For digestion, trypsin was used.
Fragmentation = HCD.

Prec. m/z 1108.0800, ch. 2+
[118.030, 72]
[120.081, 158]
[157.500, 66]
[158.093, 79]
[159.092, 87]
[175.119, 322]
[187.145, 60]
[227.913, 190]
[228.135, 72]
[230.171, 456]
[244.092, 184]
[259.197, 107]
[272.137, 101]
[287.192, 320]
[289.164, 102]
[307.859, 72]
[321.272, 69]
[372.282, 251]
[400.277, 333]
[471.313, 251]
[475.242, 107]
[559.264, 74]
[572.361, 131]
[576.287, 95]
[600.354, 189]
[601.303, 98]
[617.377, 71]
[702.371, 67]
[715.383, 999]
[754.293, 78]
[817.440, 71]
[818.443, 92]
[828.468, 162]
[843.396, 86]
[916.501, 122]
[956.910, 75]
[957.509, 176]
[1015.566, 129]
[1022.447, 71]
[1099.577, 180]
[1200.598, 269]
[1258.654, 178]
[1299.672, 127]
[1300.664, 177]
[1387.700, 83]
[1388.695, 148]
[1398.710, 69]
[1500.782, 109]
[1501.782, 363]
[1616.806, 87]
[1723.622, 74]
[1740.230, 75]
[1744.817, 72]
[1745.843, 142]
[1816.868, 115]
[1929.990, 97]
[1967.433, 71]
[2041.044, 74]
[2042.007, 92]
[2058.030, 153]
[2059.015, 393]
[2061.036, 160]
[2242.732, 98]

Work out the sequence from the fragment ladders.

The precursor is at m/z 1108.0800, its charge is 2+, and its neutral mass is 2214.145 Da.

y series (read from the C-terminus; start 19.018, water plus a proton):
y1 175.119: +156.101 = R
y2 289.164: +114.045 = N
y3 475.242: +186.078 = W
y4 576.287: +101.045 = T
y6 817.440: +241.153 = maybe L/I + Q; order not shown
y7 916.501: +99.061 = V
y8 1015.566: +99.065 = V
y10 1258.654: +243.088 = maybe D + Q, or E + N, or G + W; order not shown
y11 1387.700: +129.046 = E
y12 1500.782: +113.082 = L/I
Remainder from the last y ion to MH+: 714.37 = residues left unassigned

The b ladder begins at 1.007 (a proton) and is read from the N-terminus:
b1 287.192: +286.185 = G with the terminal +229.16
b2 400.277: +113.085 = L/I
b3 471.313: +71.036 = A
b4 600.354: +129.041 = E
b5 715.383: +115.029 = D
b6 828.468: +113.085 = L/I
b7 957.509: +129.041 = E
b9 1200.598: +243.089 = maybe D + Q, or E + N, or G + W; order not shown
b10 1299.672: +99.074 = V
b? 2041.044: +741.372 = residues left unassigned
Mass difference, last b ion to MH+ minus H2O: 156.10 = R

Putting the steps together: [+229.1629]-GLAEDLE[243.089]VV[241.153]TWNR. This is not a full sequence. I and L are not distinguished.

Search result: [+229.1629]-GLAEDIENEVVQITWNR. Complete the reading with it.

243.089 Da is NE, whose residues add up to 243.086.
241.153 Da is QI, whose residues add up to 241.143.
The peptide's calculated mass is 2214.148 Da.

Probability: 0.99
Explained peaks:
175.119  y1
289.164  y2
475.242  y3
576.287  y4
817.440  y6
916.501  y7
1015.566  y8
1258.654  y10
1387.700  y11
1500.782  y12
287.192  b1
400.277  b2
471.313  b3
600.354  b4
715.383  b5
828.468  b6
957.509  b7
1200.598  b9
1299.672  b10
2041.044  b16
158.093  y1-NH3
272.137  y2-NH3
559.264  y4-NH3
259.197  a1
372.282  a2
572.361  a4
1099.577  precursor-NH3^2
228.135  int(VQ)
244.092  int(EN)
159.092  immonium W
230.171  tag ion
1300.664  b10 M+1